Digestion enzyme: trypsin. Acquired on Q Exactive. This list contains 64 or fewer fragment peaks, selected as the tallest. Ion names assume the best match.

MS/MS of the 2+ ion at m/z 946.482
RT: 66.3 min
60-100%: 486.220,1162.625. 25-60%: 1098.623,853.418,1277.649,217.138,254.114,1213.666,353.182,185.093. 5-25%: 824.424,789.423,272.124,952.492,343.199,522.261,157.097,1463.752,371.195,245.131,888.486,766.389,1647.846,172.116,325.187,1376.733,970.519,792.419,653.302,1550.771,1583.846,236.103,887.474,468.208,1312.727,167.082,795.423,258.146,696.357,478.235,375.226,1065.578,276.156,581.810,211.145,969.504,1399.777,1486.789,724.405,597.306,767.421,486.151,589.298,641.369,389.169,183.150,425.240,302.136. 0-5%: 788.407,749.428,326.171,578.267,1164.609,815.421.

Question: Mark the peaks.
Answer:
m/z 276.156: y2 +EK
m/z 375.226: y3 +V
m/z 522.261: y4 +M(ox)
m/z 653.302: y5 +M
m/z 766.389: y6 +L
m/z 853.418: y7 +S
m/z 952.492: y8 +V
m/z 1065.578: y9 +L
m/z 1162.625: y10 +P
m/z 581.810: y10^2+
m/z 1277.649: y11 +D
m/z 1376.733: y12 +V
m/z 1463.752: y13 +S
m/z 1550.771: y14 +S
m/z 1647.846: y15 +P
m/z 824.424: y15^2+
m/z 245.131: b2 +ML
m/z 258.146: y2-H2O
m/z 789.423: y7-CH4SO
m/z 888.486: y8-CH4SO
m/z 1098.623: y10-CH4SO
m/z 1312.727: y12-CH4SO
m/z 1486.789: y14-CH4SO
m/z 1583.846: y15-CH4SO
m/z 792.419: y15-CH4SO^2+
m/z 815.421: y15-H2O^2+
m/z 597.306: b6-H2O
m/z 217.138: a2
m/z 157.097: int PS-CO
m/z 167.082: int PS-H2O
m/z 183.150: int LP-CO
m/z 185.093: int PS
m/z 211.145: int LP
m/z 254.114: int PSS-H2O
m/z 272.124: int PSS
m/z 302.136: int SVD
m/z 326.171: int DPL
m/z 371.195: int PSSV
m/z 389.169: int SSVD
m/z 425.240: int VDPL
m/z 486.220: int PSSVD
m/z 641.369: int PLVSLM

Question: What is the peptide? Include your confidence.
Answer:
1. MLPSSVDPLVSLMM(ox)VEK: 98%